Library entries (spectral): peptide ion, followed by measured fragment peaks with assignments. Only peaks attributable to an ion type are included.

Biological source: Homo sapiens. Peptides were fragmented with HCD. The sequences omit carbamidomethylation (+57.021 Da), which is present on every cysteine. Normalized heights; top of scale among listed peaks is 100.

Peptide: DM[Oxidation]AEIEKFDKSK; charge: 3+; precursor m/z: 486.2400
102.056=12 (imm(E))
120.081=14 (imm(F))
129.103=100 (y1-H2O)
147.112=6 (y1)
199.072=24 (b2-CH4SO)
234.146=6 (y2)
263.070=11 (b2)
312.672=5 (y5++)
314.173=4 (int. AEI)
362.239=11 (y3)
376.721=5 (y6++)
441.236=4 (y7++)
464.903=19 (precursor-CH4SO+++)
477.267=5 (y4)
497.781=18 (y8++)
553.296=5 (y9-H2O++)
562.304=7 (y9++)
588.816=7 (y10-H2O++)
597.822=57 (y10++)
624.343=21 (y5)
752.433=5 (y6)
881.461=5 (y7)
Probability correct: 0.99

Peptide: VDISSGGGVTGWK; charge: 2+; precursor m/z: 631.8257
129.103=29 (y1-H2O)
130.087=11 (y1-NH3)
147.114=26 (y1)
159.093=5 (imm(W))
187.109=20 (a2)
215.104=44 (b2)
240.135=8 (int. GVT-H2O)
258.146=6 (int. GVT)
328.190=9 (b3)
333.195=6 (y2)
390.216=13 (y3)
491.264=19 (y4)
704.377=11 (y7)
761.400=38 (y8)
848.432=56 (y9)
917.453=6 (y10-H2O)
935.464=100 (y10)
1048.549=19 (y11)
1163.578=14 (y12)
Probability correct: 0.99